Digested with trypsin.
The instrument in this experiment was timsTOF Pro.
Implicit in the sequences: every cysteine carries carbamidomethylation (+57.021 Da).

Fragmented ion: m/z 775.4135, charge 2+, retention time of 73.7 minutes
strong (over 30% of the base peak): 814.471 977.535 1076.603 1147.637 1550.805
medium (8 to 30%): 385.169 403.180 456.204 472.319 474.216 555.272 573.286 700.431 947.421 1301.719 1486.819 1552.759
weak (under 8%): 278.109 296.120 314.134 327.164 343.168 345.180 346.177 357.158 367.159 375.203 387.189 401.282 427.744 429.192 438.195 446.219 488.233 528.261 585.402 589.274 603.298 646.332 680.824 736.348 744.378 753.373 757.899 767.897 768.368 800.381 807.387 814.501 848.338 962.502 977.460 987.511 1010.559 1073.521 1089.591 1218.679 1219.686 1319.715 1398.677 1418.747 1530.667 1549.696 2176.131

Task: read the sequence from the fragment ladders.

For precursor m/z 775.4135 and charge 2+: neutral mass 1548.812 Da.

y series (read from the C-terminus; start 19.018, water plus a proton):
y ion 401.282: +382.264 = an unread stretch
y ion 472.319: +71.037 = A
y ion 585.402: +113.083 = L/I
y ion 700.431: +115.029 = D
y ion 814.471: +114.040 = N
y ion 977.535: +163.064 = Y
y ion 1076.603: +99.068 = V
y ion 1147.637: +71.034 = A
y ion 1218.679: +71.042 = A
y ion 1319.715: +101.036 = T
What remains between the final y ion and the whole peptide (MH+)? 230.10 = perhaps E + T, or M + V (order unknown)

b ladder, starting at 1.007 for a proton, read from the N-terminus:
b ion 403.180: +402.173 = an unread stretch
b ion 474.216: +71.036 = A
b ion 573.286: +99.070 = V
b ion 736.348: +163.062 = Y

Combined: [gap 230.10]TAAVYNDLA[gap 382.264]. These steps give only the mass of each gap. I and L are not distinguished.

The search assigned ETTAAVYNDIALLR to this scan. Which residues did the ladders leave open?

- ET: calculated 230.090, observed 230.10
- LLR: calculated 382.269, observed 382.264
Peptide mass: 1548.815 Da (calculated).

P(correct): 0.99
Annotation: int YN at 278.109, b3-H2O at 314.134, b4-H2O at 385.169, y3 at 401.282, b4 at 403.180, a5 at 446.219, b5-H2O at 456.204, y4 at 472.319, b5 at 474.216, b6-H2O at 555.272, b6 at 573.286, y5 at 585.402, y6 at 700.431, b7 at 736.348, y7 at 814.471, y8 at 977.535, y9 at 1076.603, y10 at 1147.637, y11 at 1218.679, y11 13C at 1219.686, y12-H2O at 1301.719, y12 at 1319.715